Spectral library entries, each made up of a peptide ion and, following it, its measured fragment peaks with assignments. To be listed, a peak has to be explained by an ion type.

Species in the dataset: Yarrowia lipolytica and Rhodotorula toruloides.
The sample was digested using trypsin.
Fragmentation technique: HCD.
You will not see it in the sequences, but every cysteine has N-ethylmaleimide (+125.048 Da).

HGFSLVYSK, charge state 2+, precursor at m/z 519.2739
110.070 | 100.00 <Imm-H>
120.080 | 72.80 <Imm-F>
129.101 | 33.93 <y1-H2O+>
130.085 | 20.01 <y1-NH3+>
136.075 | 56.93 <Imm-Y>
147.112 | 35.92 <y1+>
167.092 | 7.28 <a2+>
195.087 | 56.85 <b2+>
216.133 | 17.05 <y2-H2O+>
223.107 | 14.55 <internal YS-CO>
234.144 | 68.33 <y2+>
251.101 | 17.77 <internal YS>
324.145 | 15.82 <b3-H2O+>
342.156 | 17.43 <b3+>
397.207 | 50.77 <y3+>
429.185 | 8.56 <b4+>
496.275 | 13.47 <y4+>
510.267 | 38.21 <parent-H2O++>
514.275 | 10.67 <a5+>
524.259 | 14.70 <b5-H2O+>
542.271 | 35.39 <b5+>
613.344 | 20.83 <a6+>
623.330 | 6.04 <b6-H2O+>
641.340 | 91.37 <b6+>
696.392 | 15.09 <y6+>
776.407 | 16.43 <a7+>
786.387 | 8.43 <b7-H2O+>
804.404 | 42.59 <b7+>
843.459 | 37.23 <y7+>
873.422 | 9.61 <b8-H2O+>
891.431 | 13.88 <b8+>
900.481 | 88.57 <y8+>
Probability: 0.99

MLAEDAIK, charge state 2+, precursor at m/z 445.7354
129.101 | 3.29 <y1-H2O+>
130.085 | 2.40 <y1-NH3+>
147.112 | 6.16 <y1+>
157.132 | 3.18 <internal LA-CO>
173.092 | 1.06 <internal AE-CO>
185.128 | 1.89 <internal LA>
187.070 | 1.13 <internal DA>
201.086 | 2.35 <internal AE>
217.136 | 91.26 <a2+>
245.130 | 15.66 <b2+>
260.196 | 6.68 <y2+>
298.103 | 1.00 <internal AED-H2O>
316.113 | 6.79 <internal AED>
316.166 | 2.27 <b3+>
331.232 | 6.51 <y3+>
380.215 | 1.99 <y7++>
387.150 | 18.10 <internal AEDA>
429.195 | 2.12 <internal LAED>
437.220 | 1.35 <parent-NH3++>
557.293 | 1.33 <y5-H2O+>
575.302 | 9.03 <y5+>
646.339 | 100.00 <y6+>
759.423 | 43.38 <y7+>
Probability: 0.99

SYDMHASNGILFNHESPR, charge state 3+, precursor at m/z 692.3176
110.070 | 31.00 <Imm-H>
120.080 | 21.02 <Imm-F>
136.075 | 9.68 <Imm-Y>
175.118 | 10.54 <y1+>
209.102 | 9.52 <internal HA>
223.107 | 54.70 <a2+>
251.101 | 14.39 <b2+>
272.171 | 12.41 <y2+>
313.156 | 29.54 <y5++>
359.203 | 27.70 <y3+>
366.129 | 61.07 <b3+>
370.177 | 19.23 <y6++>
384.130 | 9.77 <internal DMH>
443.712 | 29.83 <y7++>
482.183 | 9.27 <b9++>
488.246 | 34.91 <y4+>
491.738 | 8.02 <y8-NH3++>
500.253 | 33.41 <y8++>
538.726 | 6.46 <b10++>
570.611 | 36.41 <y15+++>
585.307 | 10.24 <y10++>
606.235 | 18.81 <a5+>
608.953 | 41.10 <y16+++>
625.305 | 48.39 <y5+>
634.227 | 29.61 <b5+>
642.324 | 6.86 <y11++>
663.303 | 12.03 <y17+++>
685.844 | 39.84 <y12++>
686.321 | 36.91 <parent-H2O+++>
686.643 | 69.11 <parent-NH3+++>
705.268 | 28.26 <b6+>
712.358 | 9.04 <y13-H2O++>
712.849 | 19.54 <y13-NH3++>
721.363 | 70.46 <y13++>
739.349 | 66.88 <y6+>
781.376 | 8.28 <y14-NH3++>
789.893 | 75.28 <y14++>
855.409 | 14.69 <y15++>
858.881 | 10.23 <b15++>
886.415 | 100.00 <y7+>
912.926 | 41.69 <y16++>
963.361 | 72.87 <b9+>
982.481 | 6.75 <y8-NH3+>
999.500 | 68.47 <y8+>
1058.431 | 6.36 <b10-H2O+>
1076.447 | 57.40 <b10+>
1112.586 | 7.73 <y9+>
1189.531 | 29.30 <b11+>
1370.672 | 11.60 <y12+>
1450.641 | 9.28 <b13+>
Probability: 0.99

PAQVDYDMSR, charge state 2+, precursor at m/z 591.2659
141.101 | 43.04 <a2+>
169.096 | 47.61 <b2+>
175.118 | 15.73 <y1+>
200.102 | 12.14 <internal AQ>
262.150 | 4.45 <y2+>
269.160 | 5.89 <a3+>
297.155 | 78.91 <b3+>
393.191 | 30.69 <y3+>
396.223 | 11.93 <b4+>
498.216 | 28.52 <y8-H2O++>
507.219 | 6.63 <y8++>
508.218 | 23.36 <y4+>
511.249 | 11.17 <b5+>
582.751 | 16.02 <parent-NH3++>
671.282 | 52.15 <y5+>
768.303 | 5.92 <y6-H2O+>
786.308 | 90.20 <y6+>
885.375 | 100.00 <y7+>
995.420 | 9.37 <y8-H2O+>
996.409 | 17.98 <y8-NH3+>
1013.435 | 85.18 <y8+>
1067.441 | 7.26 <y9-NH3+>
1084.468 | 83.97 <y9+>
Probability: 0.99

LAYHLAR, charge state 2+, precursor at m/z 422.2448
110.070 | 15.65 <Imm-H>
136.075 | 46.66 <Imm-Y>
157.133 | 38.72 <a2+>
175.118 | 16.52 <y1+>
185.128 | 28.74 <b2+>
207.112 | 8.12 <internal AY-CO>
223.155 | 2.01 <internal HL-CO>
229.129 | 1.58 <y2-NH3+>
235.107 | 1.27 <internal AY>
246.155 | 19.13 <y2+>
248.652 | 83.11 <y4++>
251.149 | 5.56 <internal HL>
273.134 | 6.52 <internal YH-CO>
301.129 | 17.21 <internal YH>
321.670 | 3.02 <y5-NH3++>
322.188 | 1.08 <internal HLA>
330.184 | 100.00 <y5++>
342.214 | 1.88 <y3-NH3+>
348.187 | 4.87 <b3+>
359.240 | 58.84 <y3+>
365.703 | 69.43 <y6++>
372.166 | 5.39 <internal AYH>
413.238 | 2.33 <parent-H2O++>
414.214 | 4.14 <internal YHL>
457.255 | 6.30 <a4+>
479.274 | 4.11 <y4-NH3+>
485.251 | 9.26 <b4+>
496.299 | 84.52 <y4+>
570.337 | 1.79 <a5+>
598.333 | 2.73 <b5+>
642.337 | 3.68 <y5-NH3+>
659.362 | 97.71 <y5+>
669.367 | 1.48 <b6+>
713.371 | 2.16 <y6-NH3+>
730.399 | 51.76 <y6+>
Probability: 0.99